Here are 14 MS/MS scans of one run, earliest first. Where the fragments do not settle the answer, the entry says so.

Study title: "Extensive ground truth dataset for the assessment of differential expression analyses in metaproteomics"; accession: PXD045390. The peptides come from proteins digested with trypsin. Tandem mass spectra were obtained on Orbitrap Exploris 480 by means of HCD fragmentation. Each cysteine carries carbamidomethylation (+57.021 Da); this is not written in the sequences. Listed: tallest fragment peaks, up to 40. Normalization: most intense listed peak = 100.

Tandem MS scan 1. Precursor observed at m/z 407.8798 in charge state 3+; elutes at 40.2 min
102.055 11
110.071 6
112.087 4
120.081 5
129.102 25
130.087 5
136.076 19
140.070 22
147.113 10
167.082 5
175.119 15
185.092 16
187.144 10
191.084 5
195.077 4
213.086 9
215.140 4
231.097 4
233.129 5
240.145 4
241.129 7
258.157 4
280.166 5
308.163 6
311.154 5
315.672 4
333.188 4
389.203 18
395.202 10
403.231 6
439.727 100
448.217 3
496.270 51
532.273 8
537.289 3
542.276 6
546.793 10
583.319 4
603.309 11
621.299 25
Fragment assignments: y1 at 175.119 | y3 at 395.202 | y5 at 621.299 | y5^2 at 311.154 | y6^2 at 389.203 | y7^2 at 439.727 | y8^2 at 496.270 | y9^2 at 546.793 | b2 at 231.097 | b2-H2O at 213.086 | b5-H2O at 583.319 | a1 at 102.055 | int TI-CO at 187.144 | int TI at 215.140 | int TR-H2O at 240.145 | int TR at 258.157 | imm(R-NH3) at 112.087 | imm(Y) at 136.076
Ranked matches:
1. ETITRPEGYR: 0.99
Neutral mass: 1220.618 Da
Order not shown by the fragments: P6-E7, G8-Y9

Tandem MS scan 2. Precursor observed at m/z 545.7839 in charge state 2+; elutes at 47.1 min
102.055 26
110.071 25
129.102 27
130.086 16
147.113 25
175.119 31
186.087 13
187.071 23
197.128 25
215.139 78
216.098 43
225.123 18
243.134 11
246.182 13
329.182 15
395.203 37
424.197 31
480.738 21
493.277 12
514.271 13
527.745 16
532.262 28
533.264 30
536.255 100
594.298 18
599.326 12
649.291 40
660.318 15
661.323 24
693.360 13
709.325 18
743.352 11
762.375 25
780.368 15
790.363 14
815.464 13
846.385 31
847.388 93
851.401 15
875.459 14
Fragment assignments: y1 at 175.119 | y6 at 649.291 | y7 at 762.375 | y8 at 875.459 | b2 at 216.098 | b3 at 329.182
Ranked matches:
1. TNLLSNSDAR: 0.90
Neutral mass: 1089.553 Da
Order not shown by the fragments: T1-N2, S5-A9

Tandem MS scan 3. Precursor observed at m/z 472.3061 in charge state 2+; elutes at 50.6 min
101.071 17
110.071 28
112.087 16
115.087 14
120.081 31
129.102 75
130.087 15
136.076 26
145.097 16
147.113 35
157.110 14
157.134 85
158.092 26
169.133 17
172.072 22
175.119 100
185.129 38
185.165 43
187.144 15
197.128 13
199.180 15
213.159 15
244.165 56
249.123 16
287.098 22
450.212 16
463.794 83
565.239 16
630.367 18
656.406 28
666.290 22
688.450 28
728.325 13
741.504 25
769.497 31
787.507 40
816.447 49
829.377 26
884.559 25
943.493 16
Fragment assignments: y1 at 175.119 | y7 at 787.507 | b6 at 656.406 | b7 at 769.497 | y1-H2O at 157.110 | y1-NH3 at 158.092 | prec-NH3^2 at 463.794 | imm(R-NH3) at 112.087
Ranked matches:
1. RVLLSSLR: 0.90
Neutral mass: 942.598 Da
Order not shown by the fragments: V2-S6

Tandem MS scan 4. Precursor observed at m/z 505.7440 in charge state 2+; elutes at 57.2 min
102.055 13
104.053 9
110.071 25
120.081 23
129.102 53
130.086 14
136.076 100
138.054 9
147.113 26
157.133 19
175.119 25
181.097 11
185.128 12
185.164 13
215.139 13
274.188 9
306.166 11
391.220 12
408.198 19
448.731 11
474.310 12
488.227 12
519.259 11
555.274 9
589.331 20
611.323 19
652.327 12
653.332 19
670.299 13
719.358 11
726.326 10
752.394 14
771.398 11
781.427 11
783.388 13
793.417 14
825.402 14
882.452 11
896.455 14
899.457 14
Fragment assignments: y1 at 175.119 | y2 at 274.188 | y5 at 589.331 | y6 at 752.394 | a1 at 102.055 | imm(Y) at 136.076
Ranked matches:
1. EEYDSIVR: 0.99
Neutral mass: 1009.473 Da
Order not shown by the fragments: D4-I6

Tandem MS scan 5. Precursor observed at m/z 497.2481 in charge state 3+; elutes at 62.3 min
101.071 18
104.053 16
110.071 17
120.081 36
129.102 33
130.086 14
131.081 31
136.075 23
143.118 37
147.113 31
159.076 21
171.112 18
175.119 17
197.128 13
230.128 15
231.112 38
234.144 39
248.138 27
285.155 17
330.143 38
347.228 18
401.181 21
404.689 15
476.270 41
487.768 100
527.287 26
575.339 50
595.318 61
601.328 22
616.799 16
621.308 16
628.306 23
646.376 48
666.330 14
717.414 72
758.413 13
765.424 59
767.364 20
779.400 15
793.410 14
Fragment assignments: y1 at 175.119 | y7 at 758.413 | y11^2 at 616.799 | y12^2 at 666.330 | b2 at 159.076 | a2 at 131.081 | imm(M) at 104.053
Ranked matches:
1. SAVDDLMGTKPEAR: 0.90
Neutral mass: 1488.722 Da
Order not shown by the fragments: S1-A2, D4-M7, G8-A13
Another precursor seems to contribute: QFAAVEISK/2 at m/z 496.78, with y1 at 147.113 | y2 at 234.144 | y3 at 347.228 | y4 at 476.270 | y5 at 575.339 | y6 at 646.376 | y7 at 717.414

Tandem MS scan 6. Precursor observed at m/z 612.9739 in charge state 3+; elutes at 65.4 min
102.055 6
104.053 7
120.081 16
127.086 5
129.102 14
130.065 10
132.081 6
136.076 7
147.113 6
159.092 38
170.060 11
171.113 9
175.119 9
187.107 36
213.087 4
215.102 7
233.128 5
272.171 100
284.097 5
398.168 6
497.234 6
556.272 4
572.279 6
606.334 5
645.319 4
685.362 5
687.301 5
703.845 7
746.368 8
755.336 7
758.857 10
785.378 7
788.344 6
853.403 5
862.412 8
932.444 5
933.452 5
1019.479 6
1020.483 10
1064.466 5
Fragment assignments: y1 at 147.113 | y13^2 at 703.845 | y14^2 at 785.378 | y15^3 at 556.272 | y16^2 at 862.412 | b2 at 171.113 | y1-H2O at 129.102 | y16-H2O^2 at 853.403 | imm(M) at 104.053 | imm(Y) at 136.076
Ranked matches:
1. IGPYTDDKADM[Oxidation]GPLVTK: 0.90
Neutral mass: 1835.900 Da
Order not shown by the fragments: T5-T16

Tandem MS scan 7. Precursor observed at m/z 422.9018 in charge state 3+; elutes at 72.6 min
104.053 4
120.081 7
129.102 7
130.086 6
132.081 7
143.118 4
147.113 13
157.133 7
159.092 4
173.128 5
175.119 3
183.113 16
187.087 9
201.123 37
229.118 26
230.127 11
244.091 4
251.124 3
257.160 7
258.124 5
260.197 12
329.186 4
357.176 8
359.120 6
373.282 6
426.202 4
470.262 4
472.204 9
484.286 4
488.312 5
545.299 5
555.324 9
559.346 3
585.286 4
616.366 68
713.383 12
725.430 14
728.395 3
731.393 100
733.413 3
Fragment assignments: y1 at 147.113 | y2 at 260.197 | y4 at 484.286 | y5 at 555.324 | y7 at 725.430 | b2 at 258.124 | y1-H2O at 129.102 | y1-NH3 at 130.086 | a2 at 230.127 | imm(W) at 159.092
Ranked matches:
1. AWGGGLGLASHLK: 0.99
Neutral mass: 1265.684 Da
Order not shown by the fragments: A1-W2, G3-L6, G7-L8, S10-H11

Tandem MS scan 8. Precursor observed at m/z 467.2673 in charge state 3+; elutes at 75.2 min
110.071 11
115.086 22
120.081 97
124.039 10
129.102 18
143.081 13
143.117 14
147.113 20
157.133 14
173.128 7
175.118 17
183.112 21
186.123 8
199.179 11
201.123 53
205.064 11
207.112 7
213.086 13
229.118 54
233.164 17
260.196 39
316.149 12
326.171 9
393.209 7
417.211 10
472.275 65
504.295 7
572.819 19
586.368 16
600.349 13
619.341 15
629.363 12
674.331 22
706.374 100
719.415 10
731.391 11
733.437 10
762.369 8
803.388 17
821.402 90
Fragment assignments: y1 at 175.118 | y11^2 at 572.819 | y12^2 at 629.363 | b2 at 143.081 | a2 at 115.086
Ranked matches:
1. AALSLDAAKDVVAR: 0.60
2. none of these: 0.40
Neutral mass: 1398.780 Da
Another precursor seems to contribute: LDSFPDIK/2 at m/z 467.75, with y1 at 147.113 | b2 at 229.118 | y2 at 260.196 | b3 at 316.149 | y4 at 472.275 | y5 at 619.341 | y6 at 706.374 | y7 at 821.402

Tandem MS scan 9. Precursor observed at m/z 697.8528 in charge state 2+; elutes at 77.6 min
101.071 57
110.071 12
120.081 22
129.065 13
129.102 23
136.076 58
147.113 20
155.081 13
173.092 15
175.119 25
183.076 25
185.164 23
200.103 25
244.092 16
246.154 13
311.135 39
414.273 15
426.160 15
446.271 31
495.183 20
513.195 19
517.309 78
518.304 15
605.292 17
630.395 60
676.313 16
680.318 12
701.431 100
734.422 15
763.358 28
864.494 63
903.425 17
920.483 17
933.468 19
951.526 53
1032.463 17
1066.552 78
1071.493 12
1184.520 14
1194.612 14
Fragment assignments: y1 at 175.119 | y2 at 246.154 | y4 at 446.271 | y5 at 517.309 | y6 at 630.395 | y7 at 701.431 | y8 at 864.494 | y9 at 951.526 | y10 at 1066.552 | y11 at 1194.612 | b2-H2O at 183.076 | b3-H2O at 311.135 | b4-H2O at 426.160 | b5-H2O at 513.195 | a2 at 173.092 | int AQ at 200.103 | int QD at 244.092 | imm(Q) at 101.071 | imm(Y) at 136.076
Ranked matches:
1. EAQDSYAIASLAR: 0.99
Neutral mass: 1393.691 Da
Order not shown by the fragments: E1-A2, S10-L11

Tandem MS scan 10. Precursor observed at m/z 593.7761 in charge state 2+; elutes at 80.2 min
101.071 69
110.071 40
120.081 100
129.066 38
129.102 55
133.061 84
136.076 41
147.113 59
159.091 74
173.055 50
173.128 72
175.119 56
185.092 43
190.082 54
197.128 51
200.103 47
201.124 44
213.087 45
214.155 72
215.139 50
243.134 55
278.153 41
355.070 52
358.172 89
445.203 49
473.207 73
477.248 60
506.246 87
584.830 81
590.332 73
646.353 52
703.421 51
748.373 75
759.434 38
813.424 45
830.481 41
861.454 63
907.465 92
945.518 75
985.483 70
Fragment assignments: y1 at 133.061 | y2 at 190.082 | y4 at 358.172 | y5 at 445.203 | y2-NH3 at 173.055 | imm(Q) at 101.071 | imm(W) at 159.091
Ranked matches:
1. EGIWQQSPAGN: 0.90
Neutral mass: 1185.538 Da
Order not shown by the fragments: E1-Q6, P8-A9
Another precursor seems to contribute: QLNQLLAQMK/2 at m/z 593.83, with y1 at 147.113 | y2 at 278.153 | y4 at 477.248 | y5 at 590.332 | y6 at 703.421 | y8 at 945.518

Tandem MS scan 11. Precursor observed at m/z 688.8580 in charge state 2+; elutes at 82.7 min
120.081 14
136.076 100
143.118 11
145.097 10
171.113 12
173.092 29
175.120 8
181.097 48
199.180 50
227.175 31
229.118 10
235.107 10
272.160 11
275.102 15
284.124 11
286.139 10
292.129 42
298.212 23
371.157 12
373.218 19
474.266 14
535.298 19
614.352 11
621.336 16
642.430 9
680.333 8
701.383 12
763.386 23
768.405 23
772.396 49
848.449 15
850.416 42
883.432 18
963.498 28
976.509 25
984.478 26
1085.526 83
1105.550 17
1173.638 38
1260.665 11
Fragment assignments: y6 at 614.352 | y7 at 701.383 | y8 at 848.449 | y10 at 976.509 | y11 at 1105.550 | b2 at 173.092 | b3 at 272.160 | a2 at 145.097 | imm(F) at 120.081
Ranked matches:
1. TAVEGAFSPADLAK: 0.90
Neutral mass: 1375.701 Da
Order not shown by the fragments: T1-A2, G5-A6, P9-K14
Another precursor seems to contribute: YQTTDFFTPTR/2 at m/z 688.83, with y1 at 175.120 | b2 at 292.129 | y3 at 373.218 | y4 at 474.266 | y5 at 621.336 | y6 at 768.405 | y7 at 883.432 | y8 at 984.478 | y9 at 1085.526

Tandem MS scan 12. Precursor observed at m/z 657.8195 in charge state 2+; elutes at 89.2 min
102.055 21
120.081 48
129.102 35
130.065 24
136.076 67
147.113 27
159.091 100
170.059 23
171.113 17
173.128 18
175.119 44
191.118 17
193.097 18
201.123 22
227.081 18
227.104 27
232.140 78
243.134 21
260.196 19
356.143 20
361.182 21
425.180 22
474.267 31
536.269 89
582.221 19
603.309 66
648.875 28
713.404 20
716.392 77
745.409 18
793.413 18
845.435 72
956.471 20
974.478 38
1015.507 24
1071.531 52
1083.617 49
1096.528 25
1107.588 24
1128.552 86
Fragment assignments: y1 at 175.119 | y3 at 361.182 | y4 at 474.267 | y5 at 603.309 | y6 at 716.392 | y7 at 845.435 | y8 at 974.478 | y9 at 1071.531 | y9^2 at 536.269 | y10 at 1128.552 | y8-H2O at 956.471 | int PE at 227.104 | int EI at 243.134 | int PEE at 356.143 | imm(E) at 102.055 | imm(W) at 159.091
Ranked matches:
1. WGPEEIELADR: 0.99
Neutral mass: 1313.624 Da
Order not shown by the fragments: A9-D10

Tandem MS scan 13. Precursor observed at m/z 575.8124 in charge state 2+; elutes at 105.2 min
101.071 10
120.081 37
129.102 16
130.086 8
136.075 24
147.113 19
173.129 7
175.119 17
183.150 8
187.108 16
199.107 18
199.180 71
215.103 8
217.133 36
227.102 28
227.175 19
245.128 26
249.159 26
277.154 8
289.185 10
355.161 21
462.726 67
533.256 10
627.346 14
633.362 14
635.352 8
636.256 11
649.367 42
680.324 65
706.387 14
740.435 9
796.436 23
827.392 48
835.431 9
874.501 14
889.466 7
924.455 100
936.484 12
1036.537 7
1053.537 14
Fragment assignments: y1 at 147.113 | y3 at 289.185 | y5 at 533.256 | y6 at 680.324 | y7 at 827.392 | y8^2 at 462.726 | b2 at 227.175 | y1-H2O at 129.102 | y1-NH3 at 130.086 | a2 at 199.180 | int PF-CO at 217.133 | int PF at 245.128 | imm(F) at 120.081
Ranked matches:
1. LLPFFEDAAK: 0.99
Neutral mass: 1149.610 Da
Order not shown by the fragments: E6-D7

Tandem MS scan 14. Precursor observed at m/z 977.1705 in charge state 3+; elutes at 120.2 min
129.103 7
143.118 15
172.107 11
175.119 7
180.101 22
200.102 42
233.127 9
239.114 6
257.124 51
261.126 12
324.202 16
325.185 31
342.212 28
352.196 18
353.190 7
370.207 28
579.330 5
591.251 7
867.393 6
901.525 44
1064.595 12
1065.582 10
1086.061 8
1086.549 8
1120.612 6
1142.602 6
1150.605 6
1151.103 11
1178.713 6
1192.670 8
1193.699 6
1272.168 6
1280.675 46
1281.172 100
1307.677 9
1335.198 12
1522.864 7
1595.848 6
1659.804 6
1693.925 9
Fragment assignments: y1 at 175.119 | y9 at 901.525 | y10 at 1064.595 | y11 at 1192.670 | y16 at 1693.925 | y21^2 at 1150.605 | y23^2 at 1280.675 | b2 at 200.102 | b3 at 257.124 | b4 at 370.207 | b3-H2O at 239.114 | b4-H2O at 352.196 | a2 at 172.107 | a4 at 342.212 | int PGVA at 325.185 | y21^2 13C at 1151.103 | y23^2 13C at 1281.172
Ranked matches:
1. QAGIPYSQDYIATTLDKYPGVAAAIFR: 0.90
Taxon: Rhizobium johnstonii
Neutral mass: 2928.490 Da
Order not shown by the fragments: Q1-A2, P5-Y6, S7-I11, A12-D16, P19-F26